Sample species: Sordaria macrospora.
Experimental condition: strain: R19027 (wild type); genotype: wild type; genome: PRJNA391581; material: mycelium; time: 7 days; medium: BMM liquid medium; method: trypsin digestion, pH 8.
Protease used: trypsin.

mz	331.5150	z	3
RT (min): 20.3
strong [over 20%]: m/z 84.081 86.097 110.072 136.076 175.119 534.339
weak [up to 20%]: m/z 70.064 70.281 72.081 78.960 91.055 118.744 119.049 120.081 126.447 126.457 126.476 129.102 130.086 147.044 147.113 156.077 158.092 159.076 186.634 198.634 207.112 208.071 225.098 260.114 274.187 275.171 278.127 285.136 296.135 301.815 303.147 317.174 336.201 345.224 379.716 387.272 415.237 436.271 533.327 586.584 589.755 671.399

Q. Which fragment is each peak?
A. 175.119 -> y1 | 274.187 -> y2 | 387.272 -> y3 | 534.339 -> y4 | 671.399 -> y5 | 336.201 -> y5++ | 379.716 -> y6++ | 415.237 -> y7++ | 158.092 -> y1-NH3 | 207.112 -> a2 | 159.076 -> AS internal | 225.098 -> SH internal | 278.127 -> ASH-H2O internal | 285.136 -> HF internal | 296.135 -> ASH internal | 72.081 -> V immonium | 86.097 -> L/I immonium | 110.072 -> H immonium | 120.081 -> F immonium | 136.076 -> Y immonium

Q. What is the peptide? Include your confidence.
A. YASHFLVR
Match confidence: 99%

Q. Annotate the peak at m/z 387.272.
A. Identity of m/z 387.272: y3 - the last 3 residues (LVR), charge 1+.

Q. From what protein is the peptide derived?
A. Clathrin/coatomer adaptor adaptin-like N-terminal domain-containing protein (SMACR_04690, A0A8S8ZTF2), residues 456 to 463.